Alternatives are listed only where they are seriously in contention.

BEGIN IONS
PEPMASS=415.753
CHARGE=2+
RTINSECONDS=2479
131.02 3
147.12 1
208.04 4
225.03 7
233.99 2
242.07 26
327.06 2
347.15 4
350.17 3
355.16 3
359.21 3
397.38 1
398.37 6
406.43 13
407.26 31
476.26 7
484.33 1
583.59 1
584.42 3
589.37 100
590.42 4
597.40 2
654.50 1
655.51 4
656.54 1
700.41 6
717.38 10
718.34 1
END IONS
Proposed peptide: LQLELSK, good
Calculated mass: 829.4909 Da; Neutral mass: 829.491 Da; Residues whose order the peaks leave open: none
Peak annotations: 147.12 y1; 225.03 b2-NH3; 233.99 y2; 242.07 b2; 347.15 y3; 350.17 y6-H2O²⁺; 355.16 b3; 359.21 y6²⁺; 406.43 parent-H2O²⁺; 476.26 y4; 484.33 b4; 589.37 y5; 590.42 y5 isotope; 597.40 b5; 700.41 y6-NH3; 717.38 y6; 718.34 y6 isotope

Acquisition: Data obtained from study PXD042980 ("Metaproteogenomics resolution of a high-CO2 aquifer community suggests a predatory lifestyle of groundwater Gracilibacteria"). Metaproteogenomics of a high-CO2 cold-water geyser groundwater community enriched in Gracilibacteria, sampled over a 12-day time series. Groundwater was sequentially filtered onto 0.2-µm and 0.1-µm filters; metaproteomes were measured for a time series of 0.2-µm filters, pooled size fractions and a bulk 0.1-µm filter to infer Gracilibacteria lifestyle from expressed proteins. The sample: organism: groundwater microbial community; material: filtered groundwater biomass; setting: high-CO2 cold-water geyser groundwater; extract: SDS protein extract, in-gel tryptic digest. enzyme=trypsin. Spectra were acquired by CID fragmentation; the instrument was LTQ Orbitrap Elite. Fragment m/z values are accurate only to about 0.5.